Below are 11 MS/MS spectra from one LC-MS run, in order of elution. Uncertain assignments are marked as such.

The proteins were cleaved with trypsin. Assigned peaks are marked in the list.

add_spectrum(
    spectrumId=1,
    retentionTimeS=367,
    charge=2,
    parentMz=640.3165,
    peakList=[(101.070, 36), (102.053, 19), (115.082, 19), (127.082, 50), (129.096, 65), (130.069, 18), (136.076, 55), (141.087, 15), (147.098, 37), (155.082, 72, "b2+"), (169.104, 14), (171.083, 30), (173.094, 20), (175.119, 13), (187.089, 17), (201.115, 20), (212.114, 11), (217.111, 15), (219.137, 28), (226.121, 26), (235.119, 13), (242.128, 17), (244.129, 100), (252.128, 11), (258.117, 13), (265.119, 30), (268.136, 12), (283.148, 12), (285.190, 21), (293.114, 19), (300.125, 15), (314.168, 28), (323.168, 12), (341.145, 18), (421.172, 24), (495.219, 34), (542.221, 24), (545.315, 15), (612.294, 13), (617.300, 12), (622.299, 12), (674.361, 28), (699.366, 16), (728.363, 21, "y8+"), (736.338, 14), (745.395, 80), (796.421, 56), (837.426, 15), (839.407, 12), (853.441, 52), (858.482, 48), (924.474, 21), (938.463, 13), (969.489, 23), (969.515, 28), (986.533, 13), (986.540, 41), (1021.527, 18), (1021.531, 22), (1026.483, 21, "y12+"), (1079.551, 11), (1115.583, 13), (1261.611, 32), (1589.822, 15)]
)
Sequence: GPVGPSGPPGKDGAS
Conf.: toss-up
Not ruled out: none found

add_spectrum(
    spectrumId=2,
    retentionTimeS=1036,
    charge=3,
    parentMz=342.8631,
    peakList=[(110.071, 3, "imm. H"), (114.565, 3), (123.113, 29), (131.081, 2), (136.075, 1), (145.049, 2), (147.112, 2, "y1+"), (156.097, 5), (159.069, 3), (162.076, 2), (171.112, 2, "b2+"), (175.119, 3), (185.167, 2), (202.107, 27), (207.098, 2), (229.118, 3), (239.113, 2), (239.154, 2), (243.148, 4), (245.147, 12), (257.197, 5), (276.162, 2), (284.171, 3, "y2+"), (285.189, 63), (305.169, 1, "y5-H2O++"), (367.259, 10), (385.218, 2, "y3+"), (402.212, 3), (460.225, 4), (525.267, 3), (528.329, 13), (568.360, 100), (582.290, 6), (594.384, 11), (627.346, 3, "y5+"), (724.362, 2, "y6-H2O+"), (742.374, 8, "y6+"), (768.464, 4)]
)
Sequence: AVLDELTHK at M+1
Conf.: likely
Not ruled out: none found

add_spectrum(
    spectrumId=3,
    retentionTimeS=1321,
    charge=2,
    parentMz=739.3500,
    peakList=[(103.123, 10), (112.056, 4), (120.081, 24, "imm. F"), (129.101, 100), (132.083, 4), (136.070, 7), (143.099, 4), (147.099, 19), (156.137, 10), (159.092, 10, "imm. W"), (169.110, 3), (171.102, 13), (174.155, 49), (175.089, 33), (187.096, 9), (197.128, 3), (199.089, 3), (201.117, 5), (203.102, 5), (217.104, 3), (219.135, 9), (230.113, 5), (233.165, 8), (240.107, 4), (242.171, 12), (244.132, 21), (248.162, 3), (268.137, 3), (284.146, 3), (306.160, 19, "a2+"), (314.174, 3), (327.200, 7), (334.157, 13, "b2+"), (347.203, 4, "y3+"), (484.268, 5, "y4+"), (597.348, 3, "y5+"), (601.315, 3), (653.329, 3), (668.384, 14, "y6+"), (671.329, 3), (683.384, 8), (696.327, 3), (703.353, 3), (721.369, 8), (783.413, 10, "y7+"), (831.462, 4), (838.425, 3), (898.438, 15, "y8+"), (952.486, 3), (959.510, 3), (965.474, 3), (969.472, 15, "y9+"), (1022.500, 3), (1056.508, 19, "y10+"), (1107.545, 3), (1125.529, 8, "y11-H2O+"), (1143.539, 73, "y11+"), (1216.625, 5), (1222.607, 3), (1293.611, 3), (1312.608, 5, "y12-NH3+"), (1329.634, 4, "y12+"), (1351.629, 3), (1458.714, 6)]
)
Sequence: FWSSADDALHTAR at M+1
Conf.: near certain
Not ruled out: none found
Modifications: none
Elemental formula: C65H93N19O21
Monoisotopic mass: 1475.6793 Da
Share of listed intensity explained: 35%

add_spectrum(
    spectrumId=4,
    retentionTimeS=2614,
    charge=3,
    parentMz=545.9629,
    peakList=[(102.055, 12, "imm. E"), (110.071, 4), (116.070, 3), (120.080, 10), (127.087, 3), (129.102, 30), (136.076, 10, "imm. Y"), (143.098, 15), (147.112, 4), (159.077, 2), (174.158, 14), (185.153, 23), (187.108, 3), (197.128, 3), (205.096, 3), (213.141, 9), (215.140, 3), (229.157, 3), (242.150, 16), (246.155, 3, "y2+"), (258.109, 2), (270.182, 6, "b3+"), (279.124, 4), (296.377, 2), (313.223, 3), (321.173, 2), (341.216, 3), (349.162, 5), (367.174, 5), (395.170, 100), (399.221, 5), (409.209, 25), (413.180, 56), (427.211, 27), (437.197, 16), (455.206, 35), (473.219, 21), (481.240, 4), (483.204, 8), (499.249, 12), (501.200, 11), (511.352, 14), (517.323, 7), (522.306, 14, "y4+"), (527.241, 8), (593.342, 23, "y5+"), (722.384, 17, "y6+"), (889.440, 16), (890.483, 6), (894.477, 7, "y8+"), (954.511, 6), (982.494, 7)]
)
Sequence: LVGLATGEATEALYAR at M+1
Conf.: very likely
Not ruled out: none found
Modifications: none
Elemental formula: C72H119N19O24
Monoisotopic mass: 1633.8675 Da
Share of listed intensity explained: 14%

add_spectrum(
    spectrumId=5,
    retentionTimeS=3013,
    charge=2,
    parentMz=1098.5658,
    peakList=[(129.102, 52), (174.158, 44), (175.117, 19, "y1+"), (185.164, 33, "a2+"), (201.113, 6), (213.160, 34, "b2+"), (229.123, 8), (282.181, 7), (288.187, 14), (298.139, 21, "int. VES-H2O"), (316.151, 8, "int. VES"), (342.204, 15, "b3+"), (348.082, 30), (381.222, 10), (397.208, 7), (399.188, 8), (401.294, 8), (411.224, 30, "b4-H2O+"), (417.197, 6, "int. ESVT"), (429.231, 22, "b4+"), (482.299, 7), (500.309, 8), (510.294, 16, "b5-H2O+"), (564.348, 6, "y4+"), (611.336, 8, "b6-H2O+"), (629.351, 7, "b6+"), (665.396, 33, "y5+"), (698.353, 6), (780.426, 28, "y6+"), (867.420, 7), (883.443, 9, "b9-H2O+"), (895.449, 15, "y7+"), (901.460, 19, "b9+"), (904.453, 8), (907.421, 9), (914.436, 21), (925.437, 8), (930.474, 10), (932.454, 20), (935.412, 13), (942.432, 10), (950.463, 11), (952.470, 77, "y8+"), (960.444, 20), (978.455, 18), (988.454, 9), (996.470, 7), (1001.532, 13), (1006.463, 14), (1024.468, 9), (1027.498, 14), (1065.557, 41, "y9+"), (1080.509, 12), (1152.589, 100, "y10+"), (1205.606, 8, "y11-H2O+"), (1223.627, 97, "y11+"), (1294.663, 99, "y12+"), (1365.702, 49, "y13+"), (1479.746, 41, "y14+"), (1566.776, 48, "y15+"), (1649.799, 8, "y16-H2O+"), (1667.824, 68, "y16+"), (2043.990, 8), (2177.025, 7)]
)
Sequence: LVESVTSNAAASLGDDTYLIR at M+1
Conf.: near certain
Not ruled out: none found
Modifications: none
Elemental formula: C94H155N25O35
Monoisotopic mass: 2194.1117 Da
Share of listed intensity explained: 68%

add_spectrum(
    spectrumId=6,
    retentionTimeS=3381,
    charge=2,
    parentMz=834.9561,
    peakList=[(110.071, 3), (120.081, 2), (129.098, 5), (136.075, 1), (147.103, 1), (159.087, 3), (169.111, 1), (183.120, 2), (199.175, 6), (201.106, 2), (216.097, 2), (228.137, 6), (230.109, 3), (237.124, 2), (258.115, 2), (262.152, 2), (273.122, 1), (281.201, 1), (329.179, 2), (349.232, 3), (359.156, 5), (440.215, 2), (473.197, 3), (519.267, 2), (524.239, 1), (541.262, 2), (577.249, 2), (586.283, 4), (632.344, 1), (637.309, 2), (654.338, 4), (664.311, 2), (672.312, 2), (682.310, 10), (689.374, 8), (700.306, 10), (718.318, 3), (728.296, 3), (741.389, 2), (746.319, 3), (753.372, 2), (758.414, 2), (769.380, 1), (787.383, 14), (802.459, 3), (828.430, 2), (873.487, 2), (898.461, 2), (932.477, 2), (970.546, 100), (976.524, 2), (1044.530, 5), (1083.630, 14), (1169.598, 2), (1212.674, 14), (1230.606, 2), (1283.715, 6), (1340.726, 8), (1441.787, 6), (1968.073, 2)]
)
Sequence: no reliable match

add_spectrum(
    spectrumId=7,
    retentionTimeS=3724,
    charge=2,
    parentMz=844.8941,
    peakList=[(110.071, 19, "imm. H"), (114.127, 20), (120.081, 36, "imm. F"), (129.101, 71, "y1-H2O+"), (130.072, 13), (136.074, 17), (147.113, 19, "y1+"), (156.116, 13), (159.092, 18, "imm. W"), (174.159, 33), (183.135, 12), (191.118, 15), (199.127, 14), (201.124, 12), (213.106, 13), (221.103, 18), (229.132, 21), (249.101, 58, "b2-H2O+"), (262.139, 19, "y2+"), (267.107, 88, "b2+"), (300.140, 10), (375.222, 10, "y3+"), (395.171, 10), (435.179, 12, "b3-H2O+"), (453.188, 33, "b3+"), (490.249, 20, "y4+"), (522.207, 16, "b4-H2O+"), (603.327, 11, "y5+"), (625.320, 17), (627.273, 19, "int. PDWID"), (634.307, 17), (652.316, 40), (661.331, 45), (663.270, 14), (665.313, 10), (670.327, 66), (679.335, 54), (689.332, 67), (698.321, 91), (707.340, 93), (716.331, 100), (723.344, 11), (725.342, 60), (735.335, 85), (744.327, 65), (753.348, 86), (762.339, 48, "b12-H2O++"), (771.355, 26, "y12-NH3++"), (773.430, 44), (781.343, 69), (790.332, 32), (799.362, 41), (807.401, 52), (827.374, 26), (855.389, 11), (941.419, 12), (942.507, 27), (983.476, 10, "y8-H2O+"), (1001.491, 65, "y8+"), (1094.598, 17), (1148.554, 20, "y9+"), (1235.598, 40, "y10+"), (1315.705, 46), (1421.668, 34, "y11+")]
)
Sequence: EHWSFPDWIDLDK at M+1
Conf.: near certain
Not ruled out: none found
Modifications: none
Elemental formula: C80H106N18O23
Monoisotopic mass: 1686.7678 Da
Share of listed intensity explained: 31%

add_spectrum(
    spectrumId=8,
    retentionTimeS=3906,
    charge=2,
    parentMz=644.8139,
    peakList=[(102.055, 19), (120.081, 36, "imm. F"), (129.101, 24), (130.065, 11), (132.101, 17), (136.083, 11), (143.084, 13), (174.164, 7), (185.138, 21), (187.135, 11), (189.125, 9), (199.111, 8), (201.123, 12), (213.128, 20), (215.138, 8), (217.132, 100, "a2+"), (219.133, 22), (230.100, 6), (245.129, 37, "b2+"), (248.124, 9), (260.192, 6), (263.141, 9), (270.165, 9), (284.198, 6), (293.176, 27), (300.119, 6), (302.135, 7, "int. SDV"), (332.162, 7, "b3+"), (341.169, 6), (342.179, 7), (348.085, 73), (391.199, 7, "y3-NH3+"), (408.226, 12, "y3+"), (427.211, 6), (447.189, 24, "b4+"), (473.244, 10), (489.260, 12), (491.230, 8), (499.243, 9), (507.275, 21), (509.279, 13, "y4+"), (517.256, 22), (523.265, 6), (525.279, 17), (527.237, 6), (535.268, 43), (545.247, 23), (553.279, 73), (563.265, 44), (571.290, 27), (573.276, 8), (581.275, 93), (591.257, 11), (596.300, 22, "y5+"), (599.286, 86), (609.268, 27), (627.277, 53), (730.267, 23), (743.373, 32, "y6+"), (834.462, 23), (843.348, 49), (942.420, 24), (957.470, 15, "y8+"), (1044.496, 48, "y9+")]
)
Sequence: [+26.0157]-FASDVFSTNFK
Conf.: likely
Not ruled out: none found

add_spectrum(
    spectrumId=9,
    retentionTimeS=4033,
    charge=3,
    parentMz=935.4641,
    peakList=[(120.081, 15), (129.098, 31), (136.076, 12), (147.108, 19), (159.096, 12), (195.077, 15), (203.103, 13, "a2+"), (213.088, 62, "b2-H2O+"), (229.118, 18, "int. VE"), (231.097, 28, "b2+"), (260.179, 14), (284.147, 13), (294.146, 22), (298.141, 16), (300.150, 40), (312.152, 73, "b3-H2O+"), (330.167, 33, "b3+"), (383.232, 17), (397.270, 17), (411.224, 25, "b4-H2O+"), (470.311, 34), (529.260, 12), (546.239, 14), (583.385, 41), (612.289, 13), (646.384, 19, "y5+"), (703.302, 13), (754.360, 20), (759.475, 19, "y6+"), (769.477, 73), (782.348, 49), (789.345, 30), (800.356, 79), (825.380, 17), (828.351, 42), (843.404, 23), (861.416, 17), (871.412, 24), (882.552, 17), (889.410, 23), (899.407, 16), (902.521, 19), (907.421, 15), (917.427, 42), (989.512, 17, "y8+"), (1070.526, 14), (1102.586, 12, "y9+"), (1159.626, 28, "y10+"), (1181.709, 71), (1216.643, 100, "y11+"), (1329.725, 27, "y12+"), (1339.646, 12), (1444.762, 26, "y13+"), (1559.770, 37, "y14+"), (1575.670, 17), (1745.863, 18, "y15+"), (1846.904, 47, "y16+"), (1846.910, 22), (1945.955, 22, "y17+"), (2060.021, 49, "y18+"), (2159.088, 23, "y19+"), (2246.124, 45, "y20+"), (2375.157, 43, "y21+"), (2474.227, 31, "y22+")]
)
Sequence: ETVVESVNVTWDDIGGLDDIKEELK at M+1
Conf.: very likely
Not ruled out: ETVVESVN[+0.9840]VTWDDIGGLDDIKEELK [long shot]
The extra dalton could be deamidation or an isotope peak.
Modifications: none
Elemental formula: C122H195N29O46
Monoisotopic mass: 2802.3811 Da
Share of listed intensity explained: 45%

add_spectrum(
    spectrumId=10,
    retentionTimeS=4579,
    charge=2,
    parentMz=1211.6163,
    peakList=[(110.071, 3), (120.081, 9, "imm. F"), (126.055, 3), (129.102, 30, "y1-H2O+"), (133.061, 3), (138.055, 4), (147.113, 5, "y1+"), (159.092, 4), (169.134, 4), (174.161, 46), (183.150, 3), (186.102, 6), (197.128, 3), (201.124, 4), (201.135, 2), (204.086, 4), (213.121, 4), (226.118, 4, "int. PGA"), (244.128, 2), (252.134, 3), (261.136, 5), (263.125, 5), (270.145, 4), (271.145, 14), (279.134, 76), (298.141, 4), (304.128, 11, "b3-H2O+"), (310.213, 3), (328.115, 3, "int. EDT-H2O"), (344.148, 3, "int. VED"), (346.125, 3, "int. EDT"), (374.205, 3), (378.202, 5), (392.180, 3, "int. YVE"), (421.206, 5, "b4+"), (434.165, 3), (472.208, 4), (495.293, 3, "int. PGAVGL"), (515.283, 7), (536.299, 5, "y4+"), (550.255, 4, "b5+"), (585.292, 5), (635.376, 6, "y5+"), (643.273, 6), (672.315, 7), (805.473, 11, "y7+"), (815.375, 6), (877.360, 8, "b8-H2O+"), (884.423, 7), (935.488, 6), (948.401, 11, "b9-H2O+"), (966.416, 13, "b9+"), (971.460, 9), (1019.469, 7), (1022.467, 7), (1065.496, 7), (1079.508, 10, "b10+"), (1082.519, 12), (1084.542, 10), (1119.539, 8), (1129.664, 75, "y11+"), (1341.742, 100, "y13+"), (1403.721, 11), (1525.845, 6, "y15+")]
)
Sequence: ASYVEDTEAIPDPGAVGLVEFLK at M+2
Conf.: very likely
Not ruled out: none found
Modifications: none
Elemental formula: C110H170N24O37
Monoisotopic mass: 2419.2159 Da
Share of listed intensity explained: 49%

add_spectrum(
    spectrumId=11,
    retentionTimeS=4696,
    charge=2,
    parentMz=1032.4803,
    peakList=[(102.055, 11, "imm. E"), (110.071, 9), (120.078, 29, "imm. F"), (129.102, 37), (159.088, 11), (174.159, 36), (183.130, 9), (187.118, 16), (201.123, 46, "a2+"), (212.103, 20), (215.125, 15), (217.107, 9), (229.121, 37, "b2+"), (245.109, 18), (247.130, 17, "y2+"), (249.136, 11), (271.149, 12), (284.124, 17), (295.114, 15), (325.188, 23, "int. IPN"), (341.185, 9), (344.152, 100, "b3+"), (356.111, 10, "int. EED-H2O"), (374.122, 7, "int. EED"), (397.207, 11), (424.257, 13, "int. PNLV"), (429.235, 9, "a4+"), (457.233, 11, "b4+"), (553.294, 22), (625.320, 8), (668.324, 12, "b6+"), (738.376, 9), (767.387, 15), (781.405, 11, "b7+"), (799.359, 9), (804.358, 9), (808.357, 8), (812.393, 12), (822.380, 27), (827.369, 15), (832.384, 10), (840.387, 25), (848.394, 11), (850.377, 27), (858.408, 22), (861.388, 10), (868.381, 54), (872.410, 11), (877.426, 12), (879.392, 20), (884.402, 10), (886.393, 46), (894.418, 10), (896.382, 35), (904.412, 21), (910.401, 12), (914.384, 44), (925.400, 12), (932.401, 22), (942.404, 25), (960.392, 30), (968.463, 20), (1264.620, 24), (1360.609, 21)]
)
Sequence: DIDIPNLVEGQTFEEDVE at M+2
Conf.: toss-up
Not ruled out: none found